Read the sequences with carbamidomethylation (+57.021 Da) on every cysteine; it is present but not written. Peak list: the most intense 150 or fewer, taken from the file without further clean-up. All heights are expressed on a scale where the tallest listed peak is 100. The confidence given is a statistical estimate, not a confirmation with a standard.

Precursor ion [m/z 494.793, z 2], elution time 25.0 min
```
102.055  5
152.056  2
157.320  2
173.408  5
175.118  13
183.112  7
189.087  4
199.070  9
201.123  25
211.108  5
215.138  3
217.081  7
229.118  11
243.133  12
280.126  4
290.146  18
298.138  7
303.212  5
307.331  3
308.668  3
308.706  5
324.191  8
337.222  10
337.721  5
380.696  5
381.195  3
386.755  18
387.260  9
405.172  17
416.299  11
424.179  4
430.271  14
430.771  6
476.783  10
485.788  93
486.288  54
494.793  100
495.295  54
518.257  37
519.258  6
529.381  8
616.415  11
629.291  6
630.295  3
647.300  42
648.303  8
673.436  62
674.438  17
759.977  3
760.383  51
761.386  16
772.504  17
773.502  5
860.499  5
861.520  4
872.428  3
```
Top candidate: ESVGSILKR [99%]
Modified residues: none; Elemental formula: C42H77N13O14; Calculated mass: 987.5713 Da; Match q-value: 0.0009; Organism: Ferrimicrobium acidiphilum; Observed mass: 987.571 Da
Fragment assignments:
- 102.055: a1
- 175.118: y1
- 183.112: internal-SI-H2O
- 189.087: a2
- 199.070: b2-H2O
- 201.123: internal-SI
- 217.081: b2
- 298.138: b3-H2O
- 303.212: y2
- 308.706: y5(2+)
- 337.222: y6(2+)
- 337.721: y6(2+) M+1
- 386.755: y7(2+)
- 387.260: y7(2+) M+1
- 416.299: y3
- 430.271: y8(2+)
- 430.771: y8(2+) M+1
- 485.788: prec-H2O(2+)
- 486.288: prec-H2O(2+) M+1
- 494.793: prec(2+)
- 495.295: prec(2+) M+1
- 529.381: y4
- 616.415: y5
- 673.436: y6
- 674.438: y6 M+1
- 772.504: y7
- 773.502: y7 M+1

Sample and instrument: Sample from Ferrimicrobium acidiphilum DSM 19497. The sample: strain: DSM 19497; material: cells. Proteins were cut into peptides with trypsin. MS instrument: Orbitrap Fusion | fragmentation: HCD.